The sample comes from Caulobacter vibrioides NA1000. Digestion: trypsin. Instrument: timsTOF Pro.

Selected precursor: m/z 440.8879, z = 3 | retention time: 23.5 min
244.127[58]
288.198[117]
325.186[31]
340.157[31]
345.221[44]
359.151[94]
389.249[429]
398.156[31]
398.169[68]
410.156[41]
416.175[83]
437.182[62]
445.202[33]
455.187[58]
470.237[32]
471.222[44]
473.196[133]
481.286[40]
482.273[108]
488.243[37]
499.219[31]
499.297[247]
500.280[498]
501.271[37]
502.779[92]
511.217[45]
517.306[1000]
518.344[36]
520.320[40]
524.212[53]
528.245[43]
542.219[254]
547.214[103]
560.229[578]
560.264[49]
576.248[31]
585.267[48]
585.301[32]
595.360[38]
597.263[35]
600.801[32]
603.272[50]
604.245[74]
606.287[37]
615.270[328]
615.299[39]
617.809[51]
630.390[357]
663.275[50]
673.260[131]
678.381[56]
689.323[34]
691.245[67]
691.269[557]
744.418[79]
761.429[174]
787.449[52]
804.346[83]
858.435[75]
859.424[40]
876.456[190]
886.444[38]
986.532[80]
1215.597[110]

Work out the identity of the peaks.
ion	m/z
y2	288.198
y3	389.249
y4	517.306
y5	630.390
y6	761.429
y7	876.456
y8^2+	502.779
b5	445.202
b6	560.229
b7	691.269
b8	804.346
y4-H2O	499.297
y4-NH3	500.280
y7-NH3	859.424
y8-H2O	986.532
b6-H2O	542.219
b7-H2O	673.260
a7	663.275
int(DK)	244.127
int(GDKD)	416.175

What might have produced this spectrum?
SGGDKDMIQTLR (99%)

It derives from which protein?
Ribosome-binding ATPase YchF (ychF, A0A0H3C709), residues 154 to 165.

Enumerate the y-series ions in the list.
y2, y3, y4, y5, y6, y7 and y8.